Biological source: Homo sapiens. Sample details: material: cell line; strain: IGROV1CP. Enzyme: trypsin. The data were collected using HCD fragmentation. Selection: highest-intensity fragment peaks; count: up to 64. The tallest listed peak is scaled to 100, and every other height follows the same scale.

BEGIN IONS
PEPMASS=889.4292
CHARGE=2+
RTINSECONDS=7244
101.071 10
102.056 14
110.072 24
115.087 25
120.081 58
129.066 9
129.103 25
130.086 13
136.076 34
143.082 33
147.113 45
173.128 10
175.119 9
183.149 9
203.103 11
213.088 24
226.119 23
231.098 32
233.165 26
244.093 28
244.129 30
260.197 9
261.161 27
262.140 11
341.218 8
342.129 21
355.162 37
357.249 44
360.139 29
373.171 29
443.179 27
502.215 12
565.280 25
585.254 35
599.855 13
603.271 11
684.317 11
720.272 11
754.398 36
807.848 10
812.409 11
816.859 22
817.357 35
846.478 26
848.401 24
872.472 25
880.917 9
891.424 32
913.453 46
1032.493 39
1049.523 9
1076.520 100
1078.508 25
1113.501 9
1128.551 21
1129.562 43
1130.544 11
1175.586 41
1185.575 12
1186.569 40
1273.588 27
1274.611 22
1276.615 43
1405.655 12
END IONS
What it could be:
* (+43.01)-VTEETVYTC(+57.02)TGHPLK, probability 99%
Molecular formula: C76H120N20O27S
Error: +4.8 ppm
Matched intensity: 48%
Bonds covered: 11 of 14
From protein: Replication factor C subunit 5 (RFC5, P40937)
Species: Homo sapiens
Measured neutral mass: 1776.844 Da
Residues the ladder does not order: C9-H12
What each peak is: 102.056 -> imm E | 110.072 -> imm H | 115.087 -> a1+ | 129.103 -> y1-H2O+ | 130.086 -> y1-NH3+ | 136.076 -> imm Y | 143.082 -> b1+ | 147.113 -> y1+ | 203.103 -> int TE-CO | 213.088 -> int TE-H2O | 226.119 -> b2-H2O+ | 231.098 -> int TE | 244.129 -> b2+ | 260.197 -> y2+ | 342.129 -> int TEE-H2O | 355.162 -> b3-H2O+ | 357.249 -> y3+ | 360.139 -> int TEE | 373.171 -> b3+ | 502.215 -> b4+ | 585.254 -> b5-H2O+ | 684.317 -> b6-H2O+ | 812.409 -> y7+ | 880.917 -> parent-NH3++ | 913.453 -> y8+ | 1076.520 -> y9+ | 1175.586 -> y10+